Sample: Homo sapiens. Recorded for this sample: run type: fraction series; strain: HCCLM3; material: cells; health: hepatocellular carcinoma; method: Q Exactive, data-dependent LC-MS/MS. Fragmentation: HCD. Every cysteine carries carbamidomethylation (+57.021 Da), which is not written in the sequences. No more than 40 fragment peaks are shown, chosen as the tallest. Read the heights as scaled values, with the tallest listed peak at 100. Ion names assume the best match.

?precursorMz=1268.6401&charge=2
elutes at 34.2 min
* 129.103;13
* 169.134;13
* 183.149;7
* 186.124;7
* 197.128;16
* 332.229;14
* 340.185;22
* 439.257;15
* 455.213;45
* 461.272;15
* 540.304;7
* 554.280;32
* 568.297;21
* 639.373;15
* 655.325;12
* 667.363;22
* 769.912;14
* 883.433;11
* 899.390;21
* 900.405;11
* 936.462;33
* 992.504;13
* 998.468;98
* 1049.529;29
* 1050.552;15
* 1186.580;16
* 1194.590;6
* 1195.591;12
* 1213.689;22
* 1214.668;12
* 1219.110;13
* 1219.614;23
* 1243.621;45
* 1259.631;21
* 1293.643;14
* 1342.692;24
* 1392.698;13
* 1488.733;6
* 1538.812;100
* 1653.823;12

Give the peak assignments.
129.103 (y1-H2O) | 169.134 (a2) | 186.124 (int. GK) | 197.128 (b2) | 332.229 (y3) | 340.185 (int. PLE) | 439.257 (b4) | 455.213 (int. PLED) | 461.272 (y4) | 554.280 (b5) | 568.297 (int. PLEDL) | 639.373 (a6) | 655.325 (int. PLEDLS) | 667.363 (b6) | 769.912 (y15++) | 883.433 (b8) | 936.462 (y9) | 998.468 (b9) | 1049.529 (y10) | 1186.580 (b23-H2O++) | 1194.590 (b11) | 1195.591 (b23++) | 1219.110 (y23++) | 1219.614 (y23++ isotope) | 1243.621 (y12) | 1259.631 (p-H2O++) | 1293.643 (b12) | 1342.692 (y13) | 1538.812 (y15) | 1653.823 (y16)

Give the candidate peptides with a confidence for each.
VPLEDLSEDPVVGHLGTSTEEGKK
Assignment confidence: 99%

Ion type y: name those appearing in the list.
y3, y4, y9, y10, y12, y13, y15, y16 and y23.

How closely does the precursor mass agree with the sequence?
With a calculated m/z of 1268.6425, the error comes to -1.9 ppm.